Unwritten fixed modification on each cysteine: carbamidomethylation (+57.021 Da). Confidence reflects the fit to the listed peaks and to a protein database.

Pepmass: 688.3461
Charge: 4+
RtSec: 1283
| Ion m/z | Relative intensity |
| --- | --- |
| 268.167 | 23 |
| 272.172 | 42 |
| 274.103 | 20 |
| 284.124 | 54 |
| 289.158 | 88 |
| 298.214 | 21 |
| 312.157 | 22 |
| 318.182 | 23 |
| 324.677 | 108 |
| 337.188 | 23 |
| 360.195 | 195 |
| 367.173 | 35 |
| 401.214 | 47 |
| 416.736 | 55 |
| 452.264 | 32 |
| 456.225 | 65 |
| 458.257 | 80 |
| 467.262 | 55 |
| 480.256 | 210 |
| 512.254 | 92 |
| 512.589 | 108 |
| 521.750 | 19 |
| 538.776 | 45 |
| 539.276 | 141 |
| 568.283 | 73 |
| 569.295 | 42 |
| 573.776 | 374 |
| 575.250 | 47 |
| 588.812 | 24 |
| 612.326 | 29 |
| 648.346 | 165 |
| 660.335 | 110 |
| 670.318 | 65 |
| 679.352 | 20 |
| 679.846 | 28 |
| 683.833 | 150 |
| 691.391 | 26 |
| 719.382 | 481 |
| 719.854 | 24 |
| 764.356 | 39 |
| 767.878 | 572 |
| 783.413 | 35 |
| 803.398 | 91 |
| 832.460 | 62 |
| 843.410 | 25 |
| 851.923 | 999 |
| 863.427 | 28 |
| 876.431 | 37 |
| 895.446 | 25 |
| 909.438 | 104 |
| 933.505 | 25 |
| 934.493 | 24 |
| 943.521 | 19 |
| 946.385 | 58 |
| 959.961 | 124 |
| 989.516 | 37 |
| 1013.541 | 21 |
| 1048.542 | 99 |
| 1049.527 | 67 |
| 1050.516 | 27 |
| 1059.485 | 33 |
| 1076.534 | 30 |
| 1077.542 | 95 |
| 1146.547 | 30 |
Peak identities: y3 at 401.21 | y6 at 783.41 | y11^2 at 683.83 | y11^3 at 456.23 | y13^2 at 767.88 | y13^3 at 512.25 | y14^2 at 803.40 | y15^2 at 851.92 | y15^3 at 568.28 | y16^2 at 909.44 | y17^2 at 959.96 | b4 at 367.17 | b5 at 480.26 | b6^2 at 289.16 | b7 at 648.35 | b7^2 at 324.68 | b8 at 719.38 | b8^2 at 360.20 | b9 at 832.46 | b9^2 at 416.74 | b10^2 at 467.26 | b11 at 1048.54 | y15-17^2 at 843.41 | b10-18^2 at 458.26 | a5 at 452.26 | a8 at 691.39 | int. APV at 268.17 | int. DPA at 284.12 | int. PAPA at 337.19 | int. PAAITD at 569.30 | y13^3 iso1 at 512.59
Best hit: HASALPAAITDPAPAPVEEEPREPER
Match confidence: confident
Formula: C119H188N34O41 | Share of listed intensity explained: 72% | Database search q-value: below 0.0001 | Protein match: Hydrolase, alpha/beta fold family (MXAN_1436, Q1DCD0) | Organism: Myxococcus xanthus | Neutral mass: 2749.355 Da

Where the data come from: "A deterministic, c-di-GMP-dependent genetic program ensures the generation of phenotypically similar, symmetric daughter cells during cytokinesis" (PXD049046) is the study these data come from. In terms of species, the sample is from Myxococcus xanthus. Recorded for this sample: material: cells; treatment: biotin 100 µM and cephalexin 35 µg/ml; time: 4 h; medium: 1% CTT liquid medium; extract: streptavidin enrichment of biotinylated proteins, on-bead tryptic digest. enzyme=trypsin. The mass spectrometer used was Orbitrap Exploris 480, with HCD as the fragmentation method.